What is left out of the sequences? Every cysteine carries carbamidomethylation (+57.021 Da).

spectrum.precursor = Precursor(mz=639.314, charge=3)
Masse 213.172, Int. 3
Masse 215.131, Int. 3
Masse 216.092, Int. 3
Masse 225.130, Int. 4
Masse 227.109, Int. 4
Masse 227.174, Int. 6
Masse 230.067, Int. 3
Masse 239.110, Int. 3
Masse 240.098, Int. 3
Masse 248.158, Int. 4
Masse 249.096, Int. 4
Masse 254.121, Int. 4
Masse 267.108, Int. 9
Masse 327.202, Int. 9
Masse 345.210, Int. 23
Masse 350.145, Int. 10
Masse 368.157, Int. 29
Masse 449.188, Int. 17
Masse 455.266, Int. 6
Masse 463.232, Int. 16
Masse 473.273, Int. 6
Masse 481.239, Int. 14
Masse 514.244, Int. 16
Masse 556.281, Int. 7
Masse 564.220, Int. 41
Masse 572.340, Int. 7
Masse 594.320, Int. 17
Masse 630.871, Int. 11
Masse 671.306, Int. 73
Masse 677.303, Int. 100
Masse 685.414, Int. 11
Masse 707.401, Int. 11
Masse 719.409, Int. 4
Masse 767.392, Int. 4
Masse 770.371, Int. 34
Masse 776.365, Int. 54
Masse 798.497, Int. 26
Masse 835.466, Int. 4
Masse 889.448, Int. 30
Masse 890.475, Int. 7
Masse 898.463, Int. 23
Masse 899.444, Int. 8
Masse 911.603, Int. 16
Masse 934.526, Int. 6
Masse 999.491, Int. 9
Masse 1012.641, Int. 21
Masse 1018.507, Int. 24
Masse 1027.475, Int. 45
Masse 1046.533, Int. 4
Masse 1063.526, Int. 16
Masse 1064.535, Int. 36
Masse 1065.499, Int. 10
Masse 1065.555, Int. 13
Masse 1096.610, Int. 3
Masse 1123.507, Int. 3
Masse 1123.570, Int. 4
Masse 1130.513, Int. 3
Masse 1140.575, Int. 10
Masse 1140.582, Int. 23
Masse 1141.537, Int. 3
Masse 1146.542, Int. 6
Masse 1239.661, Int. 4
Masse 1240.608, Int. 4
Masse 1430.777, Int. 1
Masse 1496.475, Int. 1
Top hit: NRTPSDVQELVLDNCR (confidence 99%)
Mods: only the fixed ones | Matched intensity: 49% | Cleavages seen: 9 of 15
Annotation:
- 677.303: y5
- 671.306: b6
- 776.365: y6
- 1027.475: b9
- 564.220: y4
- 770.371: b7
- 889.448: y7
- 1018.507: y8
- 449.188: y3
- 514.244: b9^2
- 1140.575: b10
- 556.281: b5
- 1146.542: y9
- 254.121: b2-NH3

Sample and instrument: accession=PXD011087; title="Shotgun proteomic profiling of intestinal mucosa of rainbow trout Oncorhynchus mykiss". Taxon: Oncorhynchus mykiss. Sample details: material: posterior intestinal mucosa; treatment: mock exposure (sterile tryptic soya broth); time: 3 days post exposure; extract: FASP tryptic digest. The proteins were cleaved with trypsin. The instrument used was TripleTOF 5600.